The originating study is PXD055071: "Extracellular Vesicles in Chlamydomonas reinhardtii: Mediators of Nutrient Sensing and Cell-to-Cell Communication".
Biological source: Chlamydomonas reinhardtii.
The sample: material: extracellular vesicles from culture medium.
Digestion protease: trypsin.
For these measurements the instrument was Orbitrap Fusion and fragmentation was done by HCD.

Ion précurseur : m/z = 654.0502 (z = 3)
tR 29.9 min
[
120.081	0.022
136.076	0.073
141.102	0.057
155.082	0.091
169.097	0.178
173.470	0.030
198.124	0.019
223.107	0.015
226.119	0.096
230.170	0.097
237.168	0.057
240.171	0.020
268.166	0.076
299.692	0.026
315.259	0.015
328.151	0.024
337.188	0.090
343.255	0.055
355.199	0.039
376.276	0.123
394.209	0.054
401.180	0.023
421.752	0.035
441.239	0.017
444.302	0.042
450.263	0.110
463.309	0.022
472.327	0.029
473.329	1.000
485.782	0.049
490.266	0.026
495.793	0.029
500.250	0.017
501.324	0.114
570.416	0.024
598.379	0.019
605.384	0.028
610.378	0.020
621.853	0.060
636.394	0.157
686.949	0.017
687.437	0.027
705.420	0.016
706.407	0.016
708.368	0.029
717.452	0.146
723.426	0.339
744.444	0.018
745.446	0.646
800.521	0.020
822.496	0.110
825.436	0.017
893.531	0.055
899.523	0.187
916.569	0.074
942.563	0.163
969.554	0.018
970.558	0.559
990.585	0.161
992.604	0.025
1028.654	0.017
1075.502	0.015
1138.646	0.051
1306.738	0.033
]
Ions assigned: 473.329 -> y2, 745.446 -> b5, 970.558 -> b8, 723.426 -> y4, 899.523 -> b7, 169.097 -> internal AP, 942.563 -> a8, 990.585 -> y7, 636.394 -> y3, 717.452 -> a5, 376.276 -> y1, 501.324 -> b3, 822.496 -> y5, 230.170 -> whole tag, 226.119 -> internal PGA, 155.082 -> internal GP, 268.166 -> internal PAV, 136.076 -> imm. Y, 141.102 -> internal AP-CO, 237.168 -> y2²⁺, 343.255 -> b1, 893.531 -> y6, 394.209 -> internal PGAPA, 1138.646 -> b10, 444.302 -> b2, 355.199 -> internal PAVS, 1306.738 -> b12-H2O, 495.793 -> y7²⁺, 120.081 -> imm. F, 598.379 -> b4, 705.420 -> y4-H2O, 315.259 -> a1
Proposed peptide: [+229.1629]-ITGPFPGAPAVSYPK[+229.1629] (0.99)
Mods: a TMT 6/10/11-plex tag on the N-terminus and a TMT 6/10/11-plex tag on K15 | Molecular formula: C88[13C]8H148N18[15N]2O23 | Mass error: +2.7 ppm | Bonds covered: 13 of 14 | Protein match: RING-type E3 ubiquitin transferase (CHLRE_03g173900v5, A8IE95) | Position in protein: 159-173 | Species: Chlamydomonas reinhardtii | Precursor neutral mass: 1959.129 Da